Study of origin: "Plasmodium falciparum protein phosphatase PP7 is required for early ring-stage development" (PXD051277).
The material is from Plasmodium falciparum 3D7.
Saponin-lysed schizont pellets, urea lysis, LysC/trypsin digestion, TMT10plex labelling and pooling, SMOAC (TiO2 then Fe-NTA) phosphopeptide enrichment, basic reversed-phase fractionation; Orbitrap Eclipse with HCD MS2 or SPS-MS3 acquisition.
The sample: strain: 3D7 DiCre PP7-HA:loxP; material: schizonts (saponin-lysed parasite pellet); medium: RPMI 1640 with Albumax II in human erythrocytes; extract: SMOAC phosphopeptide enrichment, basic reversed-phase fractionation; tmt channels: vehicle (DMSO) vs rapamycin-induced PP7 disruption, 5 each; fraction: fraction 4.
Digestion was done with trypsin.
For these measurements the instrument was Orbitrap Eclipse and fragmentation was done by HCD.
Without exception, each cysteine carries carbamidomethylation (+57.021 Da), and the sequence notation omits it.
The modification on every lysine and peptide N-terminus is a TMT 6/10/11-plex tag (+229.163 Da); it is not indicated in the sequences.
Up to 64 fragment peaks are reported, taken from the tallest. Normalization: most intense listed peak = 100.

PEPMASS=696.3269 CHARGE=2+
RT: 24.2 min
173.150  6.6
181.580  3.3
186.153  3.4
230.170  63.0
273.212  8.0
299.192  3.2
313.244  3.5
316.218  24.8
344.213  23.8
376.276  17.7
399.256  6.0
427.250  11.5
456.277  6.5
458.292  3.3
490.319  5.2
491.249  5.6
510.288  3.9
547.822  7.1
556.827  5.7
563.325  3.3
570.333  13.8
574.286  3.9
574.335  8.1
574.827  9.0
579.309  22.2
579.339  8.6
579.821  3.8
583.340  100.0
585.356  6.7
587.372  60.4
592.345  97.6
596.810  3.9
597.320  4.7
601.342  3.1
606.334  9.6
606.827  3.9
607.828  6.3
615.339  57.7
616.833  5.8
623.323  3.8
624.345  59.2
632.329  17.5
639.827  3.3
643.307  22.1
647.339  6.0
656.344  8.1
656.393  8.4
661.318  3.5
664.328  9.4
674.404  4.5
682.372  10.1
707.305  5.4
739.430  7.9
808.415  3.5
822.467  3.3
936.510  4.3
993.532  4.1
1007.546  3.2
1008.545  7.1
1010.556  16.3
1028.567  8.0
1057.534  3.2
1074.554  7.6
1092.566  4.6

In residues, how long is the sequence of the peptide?
Number of residues: 7.

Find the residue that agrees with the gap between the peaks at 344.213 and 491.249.
Difference 147.036, in line with methionine (M) with oxidation (residue mass 147.035).

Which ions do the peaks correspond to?
376.276  y1
490.319  y2
587.372  y3
344.213  b1
491.249  b2
656.393  y4-H3PO4
427.250  b2-CH4SO
574.286  b3-CH4SO
707.305  b4-H3PO4
316.218  a1
647.339  precursor-H3PO4 2+
664.328  precursor-CH4SO 2+
230.170  tag ion

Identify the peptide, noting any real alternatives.
NM(ox)M(ox)S(ph)PNK
Confidence: 99%

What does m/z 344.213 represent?
m/z: 344.213 | Ion: b1 | Description: the first residue (N), charge 1+

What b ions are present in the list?
b1 and b2.